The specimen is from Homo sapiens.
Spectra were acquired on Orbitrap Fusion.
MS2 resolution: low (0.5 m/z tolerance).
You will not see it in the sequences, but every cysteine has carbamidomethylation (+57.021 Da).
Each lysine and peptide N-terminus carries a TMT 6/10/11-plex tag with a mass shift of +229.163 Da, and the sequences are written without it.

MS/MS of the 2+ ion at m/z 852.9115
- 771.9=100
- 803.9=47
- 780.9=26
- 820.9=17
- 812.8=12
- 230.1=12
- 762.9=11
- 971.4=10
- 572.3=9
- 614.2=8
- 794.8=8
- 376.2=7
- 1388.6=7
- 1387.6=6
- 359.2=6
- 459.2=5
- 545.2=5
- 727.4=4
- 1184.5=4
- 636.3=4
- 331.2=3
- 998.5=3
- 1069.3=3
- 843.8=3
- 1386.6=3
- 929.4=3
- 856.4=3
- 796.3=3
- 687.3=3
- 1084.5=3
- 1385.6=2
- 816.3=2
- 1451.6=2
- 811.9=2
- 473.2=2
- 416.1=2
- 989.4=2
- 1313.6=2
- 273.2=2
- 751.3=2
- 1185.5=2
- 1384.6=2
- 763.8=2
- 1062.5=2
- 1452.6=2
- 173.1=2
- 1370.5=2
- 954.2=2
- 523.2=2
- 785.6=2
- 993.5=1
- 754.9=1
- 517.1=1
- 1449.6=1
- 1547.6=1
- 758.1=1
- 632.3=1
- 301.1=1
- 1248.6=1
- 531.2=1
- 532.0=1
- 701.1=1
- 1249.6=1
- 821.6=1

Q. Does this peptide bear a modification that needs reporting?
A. Yes: phosphorylation on S4 and oxidation on M9.

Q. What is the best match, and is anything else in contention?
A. EGES[Phospho]LEDLM[Oxidation]K [very high]

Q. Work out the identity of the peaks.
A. 331.2 a1; 376.2 y1; 416.1 b2; 517.1 a3; 523.2 y2; 545.2 b3; 614.2 b4-H3PO4; 636.3 y3; 727.4 b5-H3PO4; 751.3 y4; 803.9 prec-H3PO4^2; 843.8 prec-H2O^2; 856.4 b6-H3PO4; 971.4 b7-H3PO4; 1062.5 y7-H3PO4; 1069.3 b7; 1084.5 b8-H3PO4; 1248.6 y9-H3PO4; 1249.6 y9-H3PO4 isotope